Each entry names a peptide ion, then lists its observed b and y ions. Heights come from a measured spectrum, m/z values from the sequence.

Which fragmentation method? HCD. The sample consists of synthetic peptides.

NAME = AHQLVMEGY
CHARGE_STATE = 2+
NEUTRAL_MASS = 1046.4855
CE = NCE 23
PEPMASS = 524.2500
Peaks
182.081=7402 <y1>
209.103=500 <b2>
239.103=9999 <y2>
337.162=1000 <b3>
340.681=200 <b6^2>
368.145=1999 <y3>
405.202=800 <b7^2>
433.713=1000 <b8^2>
450.246=2300 <b4>
499.186=3200 <y4>
549.314=8197 <b5>
598.254=400 <y5>
680.355=5698 <b6>
809.397=9999 <b7>
839.397=200 <y7>
866.419=6401 <b8>

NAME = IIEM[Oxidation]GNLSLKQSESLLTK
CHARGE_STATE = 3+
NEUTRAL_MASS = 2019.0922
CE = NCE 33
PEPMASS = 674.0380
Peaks
147.113=3899 <y1>
227.175=7499 <b2>
248.160=9999 <y2>
356.218=1300 <b3>
361.245=4399 <y3>
474.329=1100 <y4>
503.253=200 <b4>
517.298=1200 <y9^2>
560.275=600 <b5>
561.361=2500 <y5>
573.840=400 <y10^2>
617.356=1800 <y11^2>
673.898=1400 <y12^2>
690.403=1500 <y6>
730.920=900 <y13^2>
759.430=5898 <y14^2>
777.435=5200 <y7>
832.948=3798 <y15^2>
897.469=8598 <y16^2>
905.494=5097 <y8>
954.011=2300 <y17^2>
1033.589=4199 <y9>
1146.673=2199 <y10>
1233.705=4199 <y11>
1346.789=1100 <y12>
1460.832=300 <y13>
1517.853=700 <y14>
1546.778=200 <b14>

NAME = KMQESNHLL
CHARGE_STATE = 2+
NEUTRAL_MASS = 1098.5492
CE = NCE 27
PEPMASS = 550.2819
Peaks
245.186=1000 <y2>
260.143=400 <b2>
382.245=400 <y3>
388.201=200 <b3>
428.193=9999 <b7^2>
484.735=7099 <b8^2>
486.234=200 <y8^2>
496.288=100 <y4>
517.244=200 <b4>
583.320=400 <y5>
712.362=600 <y6>
718.319=1100 <b6>
840.421=1000 <y7>
855.378=3100 <b7>
971.461=1700 <y8>